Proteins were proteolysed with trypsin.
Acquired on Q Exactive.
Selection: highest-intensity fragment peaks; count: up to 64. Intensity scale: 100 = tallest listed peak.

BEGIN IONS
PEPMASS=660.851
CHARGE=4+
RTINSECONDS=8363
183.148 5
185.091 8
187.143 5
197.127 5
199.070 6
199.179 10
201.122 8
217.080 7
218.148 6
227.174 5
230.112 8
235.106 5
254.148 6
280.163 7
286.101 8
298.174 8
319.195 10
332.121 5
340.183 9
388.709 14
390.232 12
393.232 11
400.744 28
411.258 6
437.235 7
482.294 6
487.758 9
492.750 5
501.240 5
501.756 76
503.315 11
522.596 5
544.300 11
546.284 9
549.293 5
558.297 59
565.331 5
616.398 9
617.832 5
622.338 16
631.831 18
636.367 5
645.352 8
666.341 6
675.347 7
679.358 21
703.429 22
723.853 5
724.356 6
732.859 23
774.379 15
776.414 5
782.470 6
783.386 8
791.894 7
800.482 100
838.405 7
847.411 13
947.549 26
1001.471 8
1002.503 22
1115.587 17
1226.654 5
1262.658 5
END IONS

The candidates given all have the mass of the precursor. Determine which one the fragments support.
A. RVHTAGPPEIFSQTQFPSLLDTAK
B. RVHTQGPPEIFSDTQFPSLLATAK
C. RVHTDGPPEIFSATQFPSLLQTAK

Best fit: B

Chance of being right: 0.99
Labelled peaks: 218.15: y2+ | 319.20: y3+ | 390.23: y4+ | 503.32: y5+ | 616.40: y6+ | 703.43: y7+ | 800.48: y8+ | 400.74: y8++ | 947.55: y9+ | 393.23: b3+ | 622.34: b5+ | 679.36: b6+ | 340.18: b6++ | 776.41: b7+ | 388.71: b7++ | 437.24: b8++ | 1002.50: b9+ | 501.76: b9++ | 1115.59: b10+ | 558.30: b10++ | 1262.66: b11+ | 631.83: b11++ | 675.35: b12++ | 732.86: b13++ | 783.39: b14++ | 522.60: b14+++ | 847.41: b15++ | 201.12: y2-NH3+ | 782.47: y8-H2O+ | 492.75: b9-H2O++ | 549.29: b10-H2O++ | 666.34: b12-H2O++ | 723.85: b13-H2O++ | 774.38: b14-H2O++ | 838.41: b15-H2O++ | 185.09: int. PS | 199.07: int. DT-H2O | 199.18: int. LL-CO | 217.08: int. DT | 227.17: int. LL | 230.11: int. TQ | 235.11: int. FS | 280.16: int. PSL-H2O | 298.17: int. PSL | 411.26: int. PSLL | 482.29: int. PSLLA | 724.36: b13-H2O++ M+1